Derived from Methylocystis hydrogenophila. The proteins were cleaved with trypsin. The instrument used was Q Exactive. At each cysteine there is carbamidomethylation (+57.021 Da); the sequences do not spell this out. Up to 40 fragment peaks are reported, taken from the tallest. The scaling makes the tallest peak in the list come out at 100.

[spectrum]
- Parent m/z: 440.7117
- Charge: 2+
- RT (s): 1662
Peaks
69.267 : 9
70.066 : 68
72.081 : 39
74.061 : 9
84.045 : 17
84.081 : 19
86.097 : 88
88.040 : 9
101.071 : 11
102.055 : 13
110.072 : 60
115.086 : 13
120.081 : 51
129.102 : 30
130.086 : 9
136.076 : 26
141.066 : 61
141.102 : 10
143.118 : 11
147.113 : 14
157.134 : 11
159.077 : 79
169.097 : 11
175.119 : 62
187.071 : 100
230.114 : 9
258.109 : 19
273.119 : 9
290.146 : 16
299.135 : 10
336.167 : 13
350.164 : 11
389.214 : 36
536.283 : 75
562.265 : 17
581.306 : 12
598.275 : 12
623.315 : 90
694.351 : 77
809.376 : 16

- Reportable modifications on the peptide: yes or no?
  The answer is no.

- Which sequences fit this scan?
  ADASFVDR
How sure: near certain

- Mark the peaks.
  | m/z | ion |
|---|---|
| 72.081 | immonium V |
| 88.040 | immonium D |
| 120.081 | immonium F |
| 159.077 | a2 |
| 175.119 | y1 |
| 187.071 | b2 |
| 230.114 | a3 |
| 258.109 | b3 |
| 273.119 | y2-NH3 |
| 290.146 | y2 |
| 389.214 | y3 |
| 536.283 | y4 |
| 623.315 | y5 |
| 694.351 | y6 |
| 809.376 | y7 |

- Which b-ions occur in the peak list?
  b2 and b3.

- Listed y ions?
  y1, y2, y3, y4, y5, y6 and y7.